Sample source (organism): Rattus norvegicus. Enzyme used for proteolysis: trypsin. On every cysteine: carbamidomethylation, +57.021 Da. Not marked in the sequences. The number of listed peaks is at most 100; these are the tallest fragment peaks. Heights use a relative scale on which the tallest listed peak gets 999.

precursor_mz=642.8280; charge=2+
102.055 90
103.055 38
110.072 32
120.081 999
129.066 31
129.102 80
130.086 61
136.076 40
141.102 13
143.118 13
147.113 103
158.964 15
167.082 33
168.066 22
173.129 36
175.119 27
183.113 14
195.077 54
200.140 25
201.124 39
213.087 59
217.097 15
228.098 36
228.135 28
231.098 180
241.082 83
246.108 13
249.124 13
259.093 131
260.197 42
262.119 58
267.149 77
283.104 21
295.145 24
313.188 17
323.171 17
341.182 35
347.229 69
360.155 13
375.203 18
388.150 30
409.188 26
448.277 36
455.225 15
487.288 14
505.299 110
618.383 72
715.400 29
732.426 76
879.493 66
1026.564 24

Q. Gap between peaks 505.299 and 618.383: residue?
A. It works out to 113.084, which fits leucine or isoleucine (L/I) (residue mass 113.084).

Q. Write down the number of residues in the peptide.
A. 11 residues.

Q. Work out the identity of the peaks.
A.
102.06  a1
120.08  imm(F)
129.10  y1-H2O
130.09  y1-NH3
147.11  y1
173.13  internal SI-CO
183.11  internal SI-H2O
200.14  internal NL-CO
201.12  internal SI
228.10  internal GTS-H2O
228.14  internal NL
231.10  a2
241.08  b2-H2O
246.11  internal GTS
259.09  b2
260.20  y2
262.12  internal FN
267.15  internal FF-CO
295.15  internal FF
347.23  y3
375.20  internal FNL
388.15  b3-H2O
409.19  internal FFN
448.28  y4
487.29  y5-H2O
505.30  y5
618.38  y6
715.40  y7-NH3
732.43  y7
879.49  y8
1026.56  y9

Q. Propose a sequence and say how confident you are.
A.
1. EEFFNLGTSIK: 0.99

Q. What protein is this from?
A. 3 beta-hydroxysteroid dehydrogenase/Delta 5-->4-isomerase type 4 (Hsd3b6, Q62878), residues 45 to 55.